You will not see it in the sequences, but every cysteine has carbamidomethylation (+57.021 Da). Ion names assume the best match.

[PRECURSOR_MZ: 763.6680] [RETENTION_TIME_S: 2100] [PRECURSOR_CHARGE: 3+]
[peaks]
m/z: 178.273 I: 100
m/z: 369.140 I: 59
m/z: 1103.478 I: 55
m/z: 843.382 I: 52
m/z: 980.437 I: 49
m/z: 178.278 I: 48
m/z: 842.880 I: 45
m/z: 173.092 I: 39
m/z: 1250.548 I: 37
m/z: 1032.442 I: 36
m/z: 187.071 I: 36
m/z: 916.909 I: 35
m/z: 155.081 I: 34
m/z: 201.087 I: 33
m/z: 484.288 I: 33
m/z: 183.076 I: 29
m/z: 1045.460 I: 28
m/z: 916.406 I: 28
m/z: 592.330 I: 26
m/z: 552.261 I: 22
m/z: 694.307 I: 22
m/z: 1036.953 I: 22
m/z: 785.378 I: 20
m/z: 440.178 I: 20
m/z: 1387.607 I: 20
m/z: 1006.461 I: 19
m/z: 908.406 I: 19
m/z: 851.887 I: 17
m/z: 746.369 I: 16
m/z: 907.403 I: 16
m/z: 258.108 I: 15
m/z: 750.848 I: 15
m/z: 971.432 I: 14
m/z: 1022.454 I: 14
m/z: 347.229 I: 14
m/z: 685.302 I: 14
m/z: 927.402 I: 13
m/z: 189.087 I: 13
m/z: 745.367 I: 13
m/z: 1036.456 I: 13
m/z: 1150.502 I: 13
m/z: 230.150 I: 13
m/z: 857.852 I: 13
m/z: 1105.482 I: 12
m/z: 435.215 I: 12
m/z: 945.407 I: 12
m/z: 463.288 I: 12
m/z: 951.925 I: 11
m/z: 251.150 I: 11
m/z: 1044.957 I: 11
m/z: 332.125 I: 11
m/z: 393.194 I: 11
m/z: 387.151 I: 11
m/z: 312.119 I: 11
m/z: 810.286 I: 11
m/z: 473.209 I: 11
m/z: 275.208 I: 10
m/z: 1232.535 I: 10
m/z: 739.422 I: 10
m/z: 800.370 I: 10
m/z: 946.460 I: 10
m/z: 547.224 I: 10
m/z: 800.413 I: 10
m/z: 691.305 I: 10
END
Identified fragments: 347.229 -> y3 +TVK | 484.288 -> y4 +H | 785.378 -> y7 +GED | 393.194 -> y7^2+ | 945.407 -> y8 +C | 473.209 -> y8^2+ | 1032.442 -> y9 +S | 1103.478 -> y10 +A | 1250.548 -> y11 +F | 1387.607 -> y12 +H | 694.307 -> y12^2+ | 750.848 -> y13^2+ +L | 851.887 -> y14^2+ +W(ox) | 916.406 -> y15^2+ +E | 951.925 -> y16^2+ +A | 980.437 -> y17^2+ +G | 1044.957 -> y18^2+ +E | 201.087 -> b2 +EA | 387.151 -> b4 +EG | 927.402 -> y8-18 | 1232.535 -> y11-18 | 685.302 -> y12-18^2+ | 842.880 -> y14-18^2+ | 907.403 -> y15-18^2+ | 971.432 -> y17-18^2+ | 183.076 -> b2-18 | 312.119 -> b3-18 | 369.140 -> b4-18 | 440.178 -> b5-18 | 173.092 -> a2 | 187.071 -> int EG | 251.150 -> int LH | 258.108 -> int AEG | 332.125 -> int EW(ox) | 843.382 -> y14-18^2+ iso1 | 916.909 -> y15^2+ iso1
Assignment: EAEGAEW(ox)LHFASCGEDHTVK
Confidence: very likely, 90%
Other candidates: nothing close
Mass error: +0.8 ppm
Bond coverage: 14 of 19
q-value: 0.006
Observed mass: 2287.982 Da

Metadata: Enzyme used for proteolysis: trypsin. The experiment used Orbitrap Fusion Lumos as its mass spectrometer.